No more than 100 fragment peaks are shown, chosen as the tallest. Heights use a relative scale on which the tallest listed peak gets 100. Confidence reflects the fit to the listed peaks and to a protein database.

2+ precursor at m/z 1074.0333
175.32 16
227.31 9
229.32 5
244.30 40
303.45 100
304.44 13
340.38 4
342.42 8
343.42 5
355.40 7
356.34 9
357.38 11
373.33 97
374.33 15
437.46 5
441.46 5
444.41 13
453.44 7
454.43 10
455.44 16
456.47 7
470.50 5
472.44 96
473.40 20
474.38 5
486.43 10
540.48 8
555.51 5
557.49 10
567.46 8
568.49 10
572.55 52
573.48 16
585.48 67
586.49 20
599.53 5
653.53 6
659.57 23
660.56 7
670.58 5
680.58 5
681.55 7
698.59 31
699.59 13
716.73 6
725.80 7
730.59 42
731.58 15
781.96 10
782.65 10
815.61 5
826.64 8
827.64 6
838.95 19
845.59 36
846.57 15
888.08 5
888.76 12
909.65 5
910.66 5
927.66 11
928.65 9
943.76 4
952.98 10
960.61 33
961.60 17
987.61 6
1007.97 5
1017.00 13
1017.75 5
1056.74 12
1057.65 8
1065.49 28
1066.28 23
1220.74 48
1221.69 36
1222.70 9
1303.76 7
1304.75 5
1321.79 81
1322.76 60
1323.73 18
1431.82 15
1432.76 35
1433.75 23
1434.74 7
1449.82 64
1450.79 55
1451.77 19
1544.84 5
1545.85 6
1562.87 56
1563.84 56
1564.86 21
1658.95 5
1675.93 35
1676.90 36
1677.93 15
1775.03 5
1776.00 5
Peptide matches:
- DQEVLLQTFLDDASPGDKR (confidence 99%)
Theoretical neutral mass: 2146.0542 Da
Mass error: -1.0 ppm
Bonds covered: 15 of 18
Measured neutral mass: 2146.052 Da
Annotated peaks: {"y2": 303.45, "b3": 373.33, "b4": 472.44, "y12": 1321.79, "b5": 585.48, "y13": 1449.82, "y12 M+1": 1322.76, "y14": 1562.87, "y14 M+1": 1563.84, "y13 M+1": 1450.79, "y5": 572.55, "y11": 1220.74, "y7": 730.59, "b2": 244.30, "y15 M+1": 1676.90, "y8": 845.59, "y11 M+1": 1221.69, "y15": 1675.93, "y9": 960.61, "b6": 698.59, "parent-H2O 2+": 1065.49, "y6": 659.57, "b4 M+1": 473.40, "b5 M+1": 586.49, "y9 M+1": 961.60, "b4-NH3": 455.44, "y5 M+1": 573.48, "y1": 175.32, "y7 M+1": 731.58, "b3 M+1": 374.33, "y13-H2O": 1431.82, "y8 M+1": 846.57, "y18 2+": 1017.00, "a4": 444.41, "b6 M+1": 699.59, "b9-H2O": 1056.74, "b8": 927.66, "b4-H2O": 454.43, "a5": 557.49, "y17 2+": 952.98, "b5-NH3": 568.49, "y14 2+": 781.96, "b2-NH3": 227.31, "b3-NH3": 356.34, "b5-H2O": 567.46, "b7": 826.64, "b3-H2O": 355.40, "b6-NH3": 681.55, "y6 M+1": 660.56, "y12-H2O": 1303.76, "y14-NH3": 1545.85, "y15-NH3": 1658.95, "b8-H2O": 909.65, "y16 M+1": 1776.00, "a6": 670.58, "y16 2+": 888.08, "b6-H2O": 680.58, "y5-NH3": 555.51, "y16": 1775.03}

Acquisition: The sample: material: plasma extracellular vesicles. Proteins were cut into peptides with trypsin. Instrument: Orbitrap Fusion Lumos (fragmentation by HCD). Fragments were measured at unit resolution, so match them within 0.5 m/z.